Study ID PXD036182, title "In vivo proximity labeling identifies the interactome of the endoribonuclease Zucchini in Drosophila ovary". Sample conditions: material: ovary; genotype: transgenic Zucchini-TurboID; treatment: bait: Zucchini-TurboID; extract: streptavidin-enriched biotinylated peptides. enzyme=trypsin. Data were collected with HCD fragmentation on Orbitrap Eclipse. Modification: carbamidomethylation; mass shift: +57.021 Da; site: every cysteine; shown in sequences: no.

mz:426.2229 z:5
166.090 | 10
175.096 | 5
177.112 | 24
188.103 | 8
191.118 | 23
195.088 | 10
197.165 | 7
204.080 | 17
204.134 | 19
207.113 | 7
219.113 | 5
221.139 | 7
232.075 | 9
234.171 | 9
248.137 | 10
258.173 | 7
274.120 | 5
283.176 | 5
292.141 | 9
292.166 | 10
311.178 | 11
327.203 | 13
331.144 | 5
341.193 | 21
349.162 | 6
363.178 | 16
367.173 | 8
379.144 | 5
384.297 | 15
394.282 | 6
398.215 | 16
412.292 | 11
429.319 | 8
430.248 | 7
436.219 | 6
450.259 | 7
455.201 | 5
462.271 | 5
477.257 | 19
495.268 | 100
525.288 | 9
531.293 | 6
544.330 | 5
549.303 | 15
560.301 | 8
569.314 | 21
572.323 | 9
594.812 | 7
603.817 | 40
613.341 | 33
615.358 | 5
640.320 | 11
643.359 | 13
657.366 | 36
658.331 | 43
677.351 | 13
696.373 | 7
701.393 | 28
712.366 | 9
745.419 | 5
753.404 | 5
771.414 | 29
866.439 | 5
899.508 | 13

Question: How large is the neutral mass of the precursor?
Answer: 2126.078 Da = 5 × (m/z − 1.00728).

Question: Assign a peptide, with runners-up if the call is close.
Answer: MKIGLCAFSGYKIYPGHGK
Confidence: 0.99

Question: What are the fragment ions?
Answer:
- y5+, 495.268
- y6+, 658.331
- y11++, 603.817
- y7+, 771.414
- y3+, 341.193
- y2+, 204.134
- y4+, 398.215
- y12++, 677.351
- y8+, 899.508
- int(KIGL), 412.292
- y5++, 248.137
- int(PGH), 292.141
- y10++, 560.301
- y8++, 450.259
- b4-NH3++, 207.113
- y11-H2O++, 594.812
- b4+, 430.248
- int(PGHG), 349.162
- int(SGYK), 436.219
- int(GLC), 331.144
- int(GYKI), 462.271
- int(CAF), 379.144
- int(YPGH), 455.201

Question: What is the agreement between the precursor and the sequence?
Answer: The calculated value is m/z 426.2234, and the resulting error is -1.1 ppm.

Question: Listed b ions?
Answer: b4.